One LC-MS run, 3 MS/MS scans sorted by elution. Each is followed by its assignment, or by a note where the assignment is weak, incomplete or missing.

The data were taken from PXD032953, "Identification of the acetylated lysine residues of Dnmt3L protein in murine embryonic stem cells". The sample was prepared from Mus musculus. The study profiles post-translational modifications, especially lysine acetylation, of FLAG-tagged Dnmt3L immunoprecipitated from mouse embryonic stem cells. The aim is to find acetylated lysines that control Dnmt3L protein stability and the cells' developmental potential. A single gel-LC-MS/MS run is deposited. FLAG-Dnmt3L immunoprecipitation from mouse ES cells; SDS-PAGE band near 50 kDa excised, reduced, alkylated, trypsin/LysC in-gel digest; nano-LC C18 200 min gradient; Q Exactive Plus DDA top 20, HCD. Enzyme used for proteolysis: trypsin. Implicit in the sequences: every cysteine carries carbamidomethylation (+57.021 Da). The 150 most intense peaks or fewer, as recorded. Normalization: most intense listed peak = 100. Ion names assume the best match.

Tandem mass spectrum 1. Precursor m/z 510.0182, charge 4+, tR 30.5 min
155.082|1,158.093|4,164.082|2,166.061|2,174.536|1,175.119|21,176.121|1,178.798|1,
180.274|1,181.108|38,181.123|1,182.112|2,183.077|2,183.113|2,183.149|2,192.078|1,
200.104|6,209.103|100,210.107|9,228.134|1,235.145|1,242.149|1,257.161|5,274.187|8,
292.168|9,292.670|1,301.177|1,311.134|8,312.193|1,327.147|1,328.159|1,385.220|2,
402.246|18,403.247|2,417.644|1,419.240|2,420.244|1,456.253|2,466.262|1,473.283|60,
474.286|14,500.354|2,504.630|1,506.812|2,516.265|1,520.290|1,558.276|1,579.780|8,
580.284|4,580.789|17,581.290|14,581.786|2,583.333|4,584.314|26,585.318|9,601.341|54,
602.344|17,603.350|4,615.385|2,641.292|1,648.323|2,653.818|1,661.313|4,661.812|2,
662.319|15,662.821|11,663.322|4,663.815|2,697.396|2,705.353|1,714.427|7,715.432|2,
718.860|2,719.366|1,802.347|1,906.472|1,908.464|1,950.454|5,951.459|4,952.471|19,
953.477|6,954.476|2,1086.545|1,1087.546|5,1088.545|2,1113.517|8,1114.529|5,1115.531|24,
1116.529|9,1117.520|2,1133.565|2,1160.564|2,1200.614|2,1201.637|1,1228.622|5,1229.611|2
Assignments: y1 +R at 175.119, y2 +V at 274.187, y3 +Q at 402.246, y4 +A at 473.283, y5 +Q at 601.341, y5++ at 301.177, y6 +L at 714.427, b2 +HA at 209.103, b4 +PL at 419.240, b5 +T at 520.290, b9++ at 516.265, b10 +E at 1160.564, b10++ at 580.789, b11++ +Y at 662.319, b12++ +L at 718.860, y1-NH3 at 158.093, y2-NH3 at 257.161, y3-NH3 at 385.220, y4-NH3 at 456.253, y5-NH3 at 584.314, y6-NH3 at 697.396, y15-NH3++ at 906.472, a2 at 181.108, int. QA at 200.104, int. QV at 228.134, int. LQ at 242.149, int. PLT at 312.193, y1 isotope at 176.121, a2 isotope at 182.112, b2 isotope at 210.107, y3 isotope at 403.247, y4 isotope at 474.286, b10++ isotope at 581.290, b10++ 2nd isotope at 581.786, y5-NH3 isotope at 585.318, y5 isotope at 602.344, y5 2nd isotope at 603.350, b11++ isotope at 662.821, b11++ 2nd isotope at 663.322, y6 isotope at 715.432, b12++ isotope at 719.366
Proposed peptide: HAPLTPK(+27.99)EEEYLQAQVR
Estimated probability: 0.55
Lower-ranked matches: HAPLT(+27.99)PKEEEYLQAQVR (prob. 0.15); something else (prob. 0.30)
The fragments leave the site open.

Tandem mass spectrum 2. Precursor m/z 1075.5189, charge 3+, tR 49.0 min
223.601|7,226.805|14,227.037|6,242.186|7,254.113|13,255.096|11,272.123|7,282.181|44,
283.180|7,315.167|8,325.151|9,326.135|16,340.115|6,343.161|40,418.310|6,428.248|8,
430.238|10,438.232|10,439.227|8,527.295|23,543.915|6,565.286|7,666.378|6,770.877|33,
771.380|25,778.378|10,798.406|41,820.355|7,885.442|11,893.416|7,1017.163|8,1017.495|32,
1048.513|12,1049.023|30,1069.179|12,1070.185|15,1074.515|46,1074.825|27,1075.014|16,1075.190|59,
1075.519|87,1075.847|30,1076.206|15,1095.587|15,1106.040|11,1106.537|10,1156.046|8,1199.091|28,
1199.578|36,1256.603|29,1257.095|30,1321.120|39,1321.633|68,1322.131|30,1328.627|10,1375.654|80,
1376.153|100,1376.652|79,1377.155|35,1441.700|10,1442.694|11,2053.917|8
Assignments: none made
Proposed peptide: none found

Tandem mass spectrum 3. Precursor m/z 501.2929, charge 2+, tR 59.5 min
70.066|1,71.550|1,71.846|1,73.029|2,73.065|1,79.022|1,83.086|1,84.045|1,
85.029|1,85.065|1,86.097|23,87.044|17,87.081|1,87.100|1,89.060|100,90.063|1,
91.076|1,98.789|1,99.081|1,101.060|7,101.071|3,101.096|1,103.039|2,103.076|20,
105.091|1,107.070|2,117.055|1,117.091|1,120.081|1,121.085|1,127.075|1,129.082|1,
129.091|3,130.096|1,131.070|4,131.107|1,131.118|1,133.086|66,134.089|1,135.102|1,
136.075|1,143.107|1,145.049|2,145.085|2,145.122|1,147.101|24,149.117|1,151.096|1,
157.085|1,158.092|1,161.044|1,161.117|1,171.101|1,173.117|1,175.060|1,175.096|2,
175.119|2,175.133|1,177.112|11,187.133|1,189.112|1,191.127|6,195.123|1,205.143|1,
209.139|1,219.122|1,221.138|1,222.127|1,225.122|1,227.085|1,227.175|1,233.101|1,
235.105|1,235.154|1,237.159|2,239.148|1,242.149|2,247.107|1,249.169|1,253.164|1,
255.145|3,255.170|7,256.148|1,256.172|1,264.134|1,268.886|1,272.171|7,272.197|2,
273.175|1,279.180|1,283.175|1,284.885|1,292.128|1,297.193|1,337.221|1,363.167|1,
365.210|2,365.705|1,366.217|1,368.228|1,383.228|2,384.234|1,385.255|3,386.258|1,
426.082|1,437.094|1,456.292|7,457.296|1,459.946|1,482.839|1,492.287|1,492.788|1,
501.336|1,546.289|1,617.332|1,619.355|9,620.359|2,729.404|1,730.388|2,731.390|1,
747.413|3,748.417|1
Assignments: y1 +R at 175.119, y2 +P at 272.171, y3 +L at 385.255, y4 +A at 456.292, y5 +Y at 619.355, y6 +Q at 747.413, b2 +(+27.99)-IL at 255.170, b3 +Q at 383.228, b4 +Y at 546.289, b5 +A at 617.332, y1-NH3 at 158.092, y2-NH3 at 255.145, y3-NH3 at 368.228, y6-NH3 at 730.388, b2-H2O at 237.159, a2 at 227.175, precursor-H2O++ at 492.287, int. QYA at 363.167, imm(P) at 70.066, imm(Q-NH3) at 84.045, imm(L/I) at 86.097, imm(Q) at 101.071, imm(Y) at 136.075, imm(L/I) isotope at 87.100, y2-NH3 isotope at 256.148, b2 isotope at 256.172, y2 isotope at 273.175, b3 isotope at 384.234, y3 isotope at 386.258, y4 isotope at 457.296, precursor-H2O++ isotope at 492.788, y5 isotope at 620.359, y6-NH3 isotope at 731.390, y6 isotope at 748.417
Proposed peptide: (+27.99)-ILQYALPR
Estimated probability: 0.90
Precursor mass error: +0.7 ppm
Share of listed intensity explained: 22%
Backbone bonds with an ion: 6 of 7
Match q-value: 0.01
Protein: DNA (cytosine-5)-methyltransferase 3-like (Dnmt3l, Q9CWR8)